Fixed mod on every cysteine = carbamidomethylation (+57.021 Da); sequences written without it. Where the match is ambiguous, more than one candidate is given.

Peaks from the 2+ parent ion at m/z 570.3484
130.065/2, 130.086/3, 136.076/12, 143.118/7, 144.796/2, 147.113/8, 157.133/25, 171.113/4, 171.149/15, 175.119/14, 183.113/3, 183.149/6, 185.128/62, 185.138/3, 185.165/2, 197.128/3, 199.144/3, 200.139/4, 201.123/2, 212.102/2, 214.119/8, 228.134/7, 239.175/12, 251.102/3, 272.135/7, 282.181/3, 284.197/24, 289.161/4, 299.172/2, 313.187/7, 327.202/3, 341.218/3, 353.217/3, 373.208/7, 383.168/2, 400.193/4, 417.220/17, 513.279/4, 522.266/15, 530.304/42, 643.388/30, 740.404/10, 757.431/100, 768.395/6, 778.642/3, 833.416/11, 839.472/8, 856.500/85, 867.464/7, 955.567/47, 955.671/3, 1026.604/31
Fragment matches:
- 143.118: AV-CO internal
- 157.133: a2
- 171.113: AV internal
- 171.149: VV-CO internal
- 175.119: y1
- 185.128: b2
- 199.144: VV internal
- 200.139: NL-CO internal
- 214.119: VN internal
- 228.134: NL internal
- 272.135: y2-NH3
- 284.197: b3
- 289.161: y2
- 313.187: VVN internal
- 327.202: VNL internal
- 341.218: NLL internal
- 400.193: y3-NH3
- 417.220: y3
- 513.279: y4-NH3
- 530.304: y4
- 643.388: y5
- 740.404: y6-NH3
- 757.431: y6
- 839.472: y7-NH3
- 856.500: y7
- 955.567: y8
- 1026.604: y9
Candidate: IAVVNLLQNR 0.99
Mass error: +0.0 ppm | Share of listed intensity explained: 82% | Backbone bonds with an ion: 9 of 9 | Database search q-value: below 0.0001 | Protein match: Aspartokinase (KK1_030583, A0A151RYV5) | Location: 369-378 | Species: Cajanus cajan | Observed mass: 1138.682 Da

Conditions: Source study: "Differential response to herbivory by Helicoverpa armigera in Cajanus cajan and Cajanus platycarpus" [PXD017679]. This sample is of Cajanus cajan origin. Recorded for this sample: material: leaf. The protease here was trypsin. What were the spectra measured on? Q Exactive HF.